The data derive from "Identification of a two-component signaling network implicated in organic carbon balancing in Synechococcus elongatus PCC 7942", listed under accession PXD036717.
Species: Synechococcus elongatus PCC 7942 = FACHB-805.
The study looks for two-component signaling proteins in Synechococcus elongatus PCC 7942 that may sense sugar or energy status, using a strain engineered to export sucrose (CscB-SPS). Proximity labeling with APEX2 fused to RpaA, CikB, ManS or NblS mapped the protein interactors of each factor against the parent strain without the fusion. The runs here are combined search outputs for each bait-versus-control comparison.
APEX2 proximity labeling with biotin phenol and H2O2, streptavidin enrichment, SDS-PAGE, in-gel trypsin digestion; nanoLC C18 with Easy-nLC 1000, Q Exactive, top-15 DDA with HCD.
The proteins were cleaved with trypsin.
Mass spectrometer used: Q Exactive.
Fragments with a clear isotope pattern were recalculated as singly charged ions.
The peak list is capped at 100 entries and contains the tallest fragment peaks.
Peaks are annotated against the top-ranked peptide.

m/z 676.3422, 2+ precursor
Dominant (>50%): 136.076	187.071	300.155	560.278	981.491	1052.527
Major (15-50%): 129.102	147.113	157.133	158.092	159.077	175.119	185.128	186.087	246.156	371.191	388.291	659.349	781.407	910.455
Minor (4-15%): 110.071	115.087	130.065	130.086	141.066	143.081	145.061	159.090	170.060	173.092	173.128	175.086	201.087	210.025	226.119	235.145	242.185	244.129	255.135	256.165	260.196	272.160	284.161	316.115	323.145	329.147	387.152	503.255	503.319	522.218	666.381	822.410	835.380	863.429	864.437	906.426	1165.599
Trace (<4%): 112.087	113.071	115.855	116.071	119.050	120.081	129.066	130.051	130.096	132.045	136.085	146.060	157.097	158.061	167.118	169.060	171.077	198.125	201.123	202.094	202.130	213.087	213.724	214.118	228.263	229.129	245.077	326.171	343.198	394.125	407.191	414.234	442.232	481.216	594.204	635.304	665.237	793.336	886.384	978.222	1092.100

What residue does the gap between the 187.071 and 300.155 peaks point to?
Delta = 113.084; match: leucine or isoleucine (L/I) (residue mass 113.084).

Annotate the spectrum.
187.071 b2
300.155 b3
981.491 y8
1052.527 y9
136.076 immonium Y
159.077 a2
129.102 y1-H2O
185.128 AL internal
371.191 b4
910.455 y7
388.291 y3
157.133 AL-CO internal
781.407 y6
147.113 y1
666.381 y5
272.160 a3
244.129 DK internal
130.086 y1-NH3
316.115 AED internal
143.081 AA internal
201.087 AE internal
260.196 y2
256.165 ALA internal
242.185 y2-H2O
1165.599 y10
115.087 AA-CO internal
503.319 y4
387.152 AAED internal
173.092 AE-CO internal
522.218 DYDK internal
169.060 b2-H2O
442.232 b5
394.125 DYD internal
245.077 ED internal
343.198 a4
414.234 a5
407.191 YDK internal

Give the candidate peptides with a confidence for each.
1. DALAAEDYDKIK | 99%

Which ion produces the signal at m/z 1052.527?
Ion y9 is the peak at m/z 1052.527: the last 9 residues (AAEDYDKIK), charge 1+.

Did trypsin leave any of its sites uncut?
The missed-cleavage count is 1, with no cut after K10.